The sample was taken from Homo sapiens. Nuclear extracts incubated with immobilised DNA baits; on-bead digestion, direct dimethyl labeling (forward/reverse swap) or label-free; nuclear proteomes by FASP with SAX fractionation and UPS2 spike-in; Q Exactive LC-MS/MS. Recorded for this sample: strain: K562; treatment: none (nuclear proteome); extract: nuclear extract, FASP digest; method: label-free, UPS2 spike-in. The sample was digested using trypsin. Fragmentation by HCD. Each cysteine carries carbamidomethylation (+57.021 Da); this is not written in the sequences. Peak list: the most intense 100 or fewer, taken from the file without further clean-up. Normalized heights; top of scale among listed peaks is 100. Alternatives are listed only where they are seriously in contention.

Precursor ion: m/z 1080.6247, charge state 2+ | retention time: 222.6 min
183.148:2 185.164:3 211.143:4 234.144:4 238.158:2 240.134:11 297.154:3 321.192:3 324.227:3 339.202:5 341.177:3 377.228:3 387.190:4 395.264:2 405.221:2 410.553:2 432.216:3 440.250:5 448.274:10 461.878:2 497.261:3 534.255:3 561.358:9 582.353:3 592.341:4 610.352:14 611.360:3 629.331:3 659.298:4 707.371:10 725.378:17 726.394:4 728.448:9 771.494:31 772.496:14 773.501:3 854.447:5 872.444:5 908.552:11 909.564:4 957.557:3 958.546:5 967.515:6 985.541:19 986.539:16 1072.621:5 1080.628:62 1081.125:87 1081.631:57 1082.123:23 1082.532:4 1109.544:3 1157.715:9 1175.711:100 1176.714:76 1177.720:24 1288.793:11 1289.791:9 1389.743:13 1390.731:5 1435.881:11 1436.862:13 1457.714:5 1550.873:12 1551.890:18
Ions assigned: y2 (234.144), y4 (448.274), y5 (561.358), y7 (771.494), y8 (908.552), y11 (1175.711), y12 (1288.793), y14 (1550.873), b2 (240.134), b3 (339.202), b4 (440.250), b6 (610.352), b7 (725.378), b8 (872.444), b9 (985.541), b13 (1389.743), b3-H2O (321.192), b6-H2O (592.341), b7-H2O (707.371), b8-H2O (854.447), b9-H2O (967.515), internal IP-CO (183.148), internal IP (211.143), internal PIL (324.227), internal PGLH (405.221), b6 13C (611.360), y7 13C (772.496), y7 13C2 (773.501), b9 13C (986.539), y11 13C (1176.714), y11 13C2 (1177.720), y12 13C (1289.791), y14 13C (1551.890)
What it could be:
* [-17.0265]-QKVTGLDFIPGLHPILTLSK, probability 0.99
Elemental formula: C102H166N24O27; Theoretical neutral mass: 2159.2354 Da; Mass error: -0.3 ppm; Intensity explained: 58%; Backbone bonds with an ion: 12 of 19; From protein: Leptin (LEP, P41159); Protein's organism: Homo sapiens; Order not shown by the fragments: Q1-K2, G5-L6, P10-L12, P14-I15, T17-L18, S19-K20